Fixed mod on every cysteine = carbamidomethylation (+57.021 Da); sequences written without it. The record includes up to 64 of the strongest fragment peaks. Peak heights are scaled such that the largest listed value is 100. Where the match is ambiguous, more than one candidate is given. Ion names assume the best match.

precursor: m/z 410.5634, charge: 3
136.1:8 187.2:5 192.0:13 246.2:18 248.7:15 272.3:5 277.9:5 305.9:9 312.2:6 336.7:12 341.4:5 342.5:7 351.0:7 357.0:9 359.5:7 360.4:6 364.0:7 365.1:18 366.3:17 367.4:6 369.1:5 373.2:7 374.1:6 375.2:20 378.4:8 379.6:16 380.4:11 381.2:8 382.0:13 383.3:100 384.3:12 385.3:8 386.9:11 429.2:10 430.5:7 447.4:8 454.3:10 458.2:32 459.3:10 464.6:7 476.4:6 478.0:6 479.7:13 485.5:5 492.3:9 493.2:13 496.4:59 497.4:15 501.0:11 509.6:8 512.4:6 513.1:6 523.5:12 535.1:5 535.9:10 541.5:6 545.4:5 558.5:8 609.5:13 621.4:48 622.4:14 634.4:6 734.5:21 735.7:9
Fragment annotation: y2 +AR = 246.2, y3 +H = 383.3, y4 +L = 496.4, y5 +I = 609.5, y6 2+ +Y = 386.9, y8 2+ +SV = 479.7, b2 +RD = 272.3, b4 +SV = 458.2, b5 +Y = 621.4, b6 +I = 734.5, b8 2+ +LH = 493.2, Imm-Y = 136.1, y3 iso1 = 384.3, b4 iso1 = 459.3, y4 iso1 = 497.4, b5 iso1 = 622.4
Call: RDSVYILHAR
Match probability: 0.99
Calculated mass: 1228.6677 Da
Share of listed intensity explained: 49%
Bond coverage: 6 of 9
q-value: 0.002

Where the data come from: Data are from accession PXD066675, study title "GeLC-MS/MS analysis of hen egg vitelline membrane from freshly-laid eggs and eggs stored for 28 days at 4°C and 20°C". This one is from Gallus gallus. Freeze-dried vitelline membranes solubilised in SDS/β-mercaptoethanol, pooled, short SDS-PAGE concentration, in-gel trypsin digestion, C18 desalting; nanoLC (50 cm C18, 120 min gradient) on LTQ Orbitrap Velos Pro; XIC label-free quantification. The digest was prepared with trypsin. Tandem mass spectra were obtained on LTQ Orbitrap Velos. Fragments were measured at unit resolution, so match them within 0.5 m/z.